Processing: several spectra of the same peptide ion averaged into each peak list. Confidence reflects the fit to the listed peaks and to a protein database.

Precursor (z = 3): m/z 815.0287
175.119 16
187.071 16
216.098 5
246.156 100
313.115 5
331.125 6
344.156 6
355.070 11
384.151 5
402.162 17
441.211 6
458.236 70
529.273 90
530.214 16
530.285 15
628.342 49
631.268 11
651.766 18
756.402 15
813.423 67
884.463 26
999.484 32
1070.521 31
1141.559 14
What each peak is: 175.119: y1 | 246.156: y2 | 458.236: y4 | 529.273: y5 | 628.342: y6 | 756.402: y7 | 813.423: y8 | 884.463: y9 | 999.484: y10 | 1070.521: y11 | 1141.559: y12 | 187.071: b2 | 331.125: b4 | 402.162: b5 | 631.268: b7 | 344.156: y3-NH3 | 441.211: y4-NH3 | 313.115: b4-H2O | 384.151: b5-H2O | 216.098: SGA internal | 530.285: y5 M+1
Ranking:
  ADSGAQTN[+0.9840]N[+0.9840]GQANAAADAGQVAPDAR (uncertain, 55%)
  ADSGAQTNN[+0.9840]GQAN[+0.9840]AAADAGQVAPDAR (outside chance, 35%)
  ADSGAQTN[+0.9840]NGQAN[+0.9840]AAADAGQVAPDAR (outside chance, 5%)
The fragments leave the site open.
From protein: Uncharacterized protein YbgS (ybgS, P0AAV6)
Location: 25-50
Organism: Escherichia coli

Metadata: The material is from Escherichia coli. The spectra were recorded with HCD fragmentation.